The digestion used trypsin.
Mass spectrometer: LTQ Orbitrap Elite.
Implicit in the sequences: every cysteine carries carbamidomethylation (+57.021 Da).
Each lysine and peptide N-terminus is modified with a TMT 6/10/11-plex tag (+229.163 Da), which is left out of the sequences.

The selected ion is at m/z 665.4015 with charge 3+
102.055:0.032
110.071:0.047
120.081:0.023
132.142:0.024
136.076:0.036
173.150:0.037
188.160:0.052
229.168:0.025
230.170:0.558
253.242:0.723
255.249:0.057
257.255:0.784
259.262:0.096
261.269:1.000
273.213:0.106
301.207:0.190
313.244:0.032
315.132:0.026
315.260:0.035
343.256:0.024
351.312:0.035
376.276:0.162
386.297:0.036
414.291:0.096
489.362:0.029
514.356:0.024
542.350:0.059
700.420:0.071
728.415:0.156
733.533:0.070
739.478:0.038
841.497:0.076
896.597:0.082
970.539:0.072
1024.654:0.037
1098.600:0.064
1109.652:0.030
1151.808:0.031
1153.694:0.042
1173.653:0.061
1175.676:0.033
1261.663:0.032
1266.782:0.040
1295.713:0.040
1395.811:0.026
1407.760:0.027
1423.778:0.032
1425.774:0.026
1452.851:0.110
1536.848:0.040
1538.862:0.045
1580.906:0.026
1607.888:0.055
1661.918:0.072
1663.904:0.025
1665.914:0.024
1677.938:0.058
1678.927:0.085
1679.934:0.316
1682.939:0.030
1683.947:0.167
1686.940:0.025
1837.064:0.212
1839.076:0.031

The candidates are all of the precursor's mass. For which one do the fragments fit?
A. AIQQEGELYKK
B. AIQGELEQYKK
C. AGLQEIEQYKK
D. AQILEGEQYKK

B, AIQGELEQYKK. b and y ions with a match: 10 for A, 16 for B, 13 for C and 12 for D.

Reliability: 0.99
Ions assigned: 230.170 tag ion, 301.207 b1, 376.276 y1, 728.415 b5, 1452.851 y8, 273.213 a1, 414.291 b2, 896.597 y3, 841.497 b6, 970.539 b7, 700.420 a5, 733.533 y2, 1098.600 b8, 542.350 b3, 1153.694 y5, 1266.782 y6, 1024.654 y4, 136.076 Y immonium, 386.297 a2, 1261.663 b9, 102.055 E immonium, 315.132 int QGE, 1580.906 y9, 514.356 a3